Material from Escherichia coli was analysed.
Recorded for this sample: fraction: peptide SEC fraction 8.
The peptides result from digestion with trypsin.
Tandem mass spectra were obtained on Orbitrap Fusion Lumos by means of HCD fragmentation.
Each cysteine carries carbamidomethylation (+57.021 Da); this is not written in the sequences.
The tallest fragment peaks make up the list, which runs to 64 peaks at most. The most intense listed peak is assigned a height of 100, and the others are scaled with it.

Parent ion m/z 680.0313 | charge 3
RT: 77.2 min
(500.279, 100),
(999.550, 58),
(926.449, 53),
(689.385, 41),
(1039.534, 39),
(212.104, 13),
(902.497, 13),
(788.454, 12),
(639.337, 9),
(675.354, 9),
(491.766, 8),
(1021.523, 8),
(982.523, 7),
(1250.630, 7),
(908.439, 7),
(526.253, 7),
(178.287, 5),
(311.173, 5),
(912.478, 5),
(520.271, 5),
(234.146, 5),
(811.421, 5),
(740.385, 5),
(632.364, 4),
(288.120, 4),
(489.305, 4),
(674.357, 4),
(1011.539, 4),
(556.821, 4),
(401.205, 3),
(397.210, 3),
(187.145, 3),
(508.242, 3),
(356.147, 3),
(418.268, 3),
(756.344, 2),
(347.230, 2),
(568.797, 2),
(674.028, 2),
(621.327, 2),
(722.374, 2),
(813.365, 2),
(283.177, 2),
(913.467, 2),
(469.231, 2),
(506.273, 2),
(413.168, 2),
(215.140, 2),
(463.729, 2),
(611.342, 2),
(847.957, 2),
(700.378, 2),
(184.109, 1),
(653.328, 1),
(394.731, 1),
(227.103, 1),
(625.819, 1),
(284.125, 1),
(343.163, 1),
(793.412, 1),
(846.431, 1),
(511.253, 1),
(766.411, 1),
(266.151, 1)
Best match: LGPEEITADIPNVGE[Methyl]AALSK [90%]
Modifications: methylation on E15 | Chemical formula: C89H148N22O32 | Precursor mass error: +4.4 ppm | From protein: DNA-directed RNA polymerase subunit beta (rpoB, P0A8V4) | Observed mass: 2037.072 Da | Stretches of unproven order: L1-E4, S19-K20
Peak annotations:
m/z 184.109: PN-CO internal
m/z 187.145: IT-CO internal
m/z 212.104: PN internal
m/z 215.140: IT internal
m/z 227.103: PE internal
m/z 234.146: y2
m/z 284.125: GPE internal
m/z 288.120: TAD internal
m/z 311.173: PNV internal
m/z 343.163: GE[Methyl]AA internal
m/z 347.230: y3
m/z 356.147: PEE internal
m/z 394.731: y8++
m/z 397.210: b4
m/z 401.205: ITAD internal
m/z 413.168: GPEE internal
m/z 418.268: y4
m/z 469.231: PEEI internal
m/z 489.305: y5
m/z 491.766: y10-NH3++
m/z 500.279: y10++
m/z 508.242: b5-H2O
m/z 511.253: PNVGE[Methyl] internal
m/z 526.253: b5
m/z 556.821: y11++
m/z 611.342: a6
m/z 621.327: b6-H2O
m/z 632.364: y6
m/z 639.337: b6
m/z 674.028: prec-H2O+++
m/z 674.357: prec-NH3+++
m/z 689.385: y7
m/z 700.378: y14++
m/z 722.374: b7-H2O
m/z 740.385: b7
m/z 788.454: y8
m/z 793.412: b8-H2O
m/z 811.421: b8
m/z 902.497: y9
m/z 908.439: b9-H2O
m/z 926.449: b9
m/z 982.523: y10-NH3
m/z 999.550: y10
m/z 1011.539: a10
m/z 1021.523: b10-H2O
m/z 1039.534: b10
m/z 1250.630: b12